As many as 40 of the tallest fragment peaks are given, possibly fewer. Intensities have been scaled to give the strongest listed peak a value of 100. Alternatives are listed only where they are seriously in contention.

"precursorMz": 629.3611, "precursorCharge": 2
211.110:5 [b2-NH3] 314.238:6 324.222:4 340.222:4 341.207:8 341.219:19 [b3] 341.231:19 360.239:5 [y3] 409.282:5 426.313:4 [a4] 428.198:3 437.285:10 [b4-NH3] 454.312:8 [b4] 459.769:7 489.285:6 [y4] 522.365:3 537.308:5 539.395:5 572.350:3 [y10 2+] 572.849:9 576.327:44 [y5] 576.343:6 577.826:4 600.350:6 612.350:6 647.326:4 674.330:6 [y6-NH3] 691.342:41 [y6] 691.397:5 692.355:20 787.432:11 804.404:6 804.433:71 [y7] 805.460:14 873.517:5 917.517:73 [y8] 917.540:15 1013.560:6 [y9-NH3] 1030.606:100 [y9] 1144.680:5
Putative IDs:
1) NILLLDSEGKR, secure, 99%
Monoisotopic mass: 1256.7089 Da
Cleavages seen: 8 of 10
Order not shown by the fragments: G9-R11

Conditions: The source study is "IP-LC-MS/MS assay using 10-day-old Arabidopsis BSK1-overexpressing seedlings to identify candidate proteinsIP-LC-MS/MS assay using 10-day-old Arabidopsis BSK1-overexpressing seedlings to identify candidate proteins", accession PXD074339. Taxon: Arabidopsis thaliana. The sample: material: seedlings; time: 10 days; extract: anti-GFP immunoprecipitation. The proteins were cleaved with trypsin. Acquired on timsTOF Pro with CID.